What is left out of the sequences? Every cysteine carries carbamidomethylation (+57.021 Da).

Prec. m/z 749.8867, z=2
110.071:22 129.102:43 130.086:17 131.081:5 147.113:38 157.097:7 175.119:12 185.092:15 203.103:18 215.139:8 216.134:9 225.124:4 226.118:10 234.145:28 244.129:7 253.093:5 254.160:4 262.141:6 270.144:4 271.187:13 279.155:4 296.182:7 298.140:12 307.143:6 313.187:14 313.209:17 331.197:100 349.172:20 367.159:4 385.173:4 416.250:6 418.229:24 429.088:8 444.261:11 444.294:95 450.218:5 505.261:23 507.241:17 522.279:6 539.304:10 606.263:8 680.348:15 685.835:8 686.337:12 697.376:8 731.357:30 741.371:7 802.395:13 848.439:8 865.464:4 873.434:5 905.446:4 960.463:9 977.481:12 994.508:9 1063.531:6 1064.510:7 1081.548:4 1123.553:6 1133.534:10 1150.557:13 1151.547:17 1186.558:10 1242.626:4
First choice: RRPESAPAESSPSK
Confidence: 0.99
Modifications: none
Chemical formula: C61H103N21O23
Theoretical neutral mass: 1497.7536 Da
Precursor mass error: +3.5 ppm
Share of listed intensity explained: 58%
Organism: Homo sapiens
Neutral mass: 1497.759 Da
Residues the ladder does not order: P3-E4, P7-A8
Fragment assignments: 147.11 -> y1 | 234.15 -> y2 | 331.20 -> y3 | 418.23 -> y4 | 505.26 -> y5 | 802.40 -> y8 | 873.43 -> y9 | 960.46 -> y10 | 1186.56 -> y12 | 313.21 -> b2 | 539.30 -> b4 | 697.38 -> b6 | 865.46 -> b8 | 994.51 -> b9 | 1081.55 -> b10 | 129.10 -> y1-H2O | 130.09 -> y1-NH3 | 216.13 -> y2-H2O | 313.19 -> y3-H2O | 296.18 -> b2-NH3 | 522.28 -> b4-NH3 | 680.35 -> b6-NH3 | 848.44 -> b8-NH3 | 977.48 -> b9-NH3 | 1063.53 -> b10-H2O | 1064.51 -> b10-NH3 | 1150.56 -> b11-H2O | 1151.55 -> b11-NH3 | 741.37 -> precursor-NH3++ | 157.10 -> internal-SP-CO | 185.09 -> internal-SP | 254.16 -> internal-RP | 298.14 -> internal-PAE | 385.17 -> internal-PESA

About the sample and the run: The sample was prepared from Homo sapiens. Proteins were proteolysed with trypsin. MS2 fragmentation method: HCD.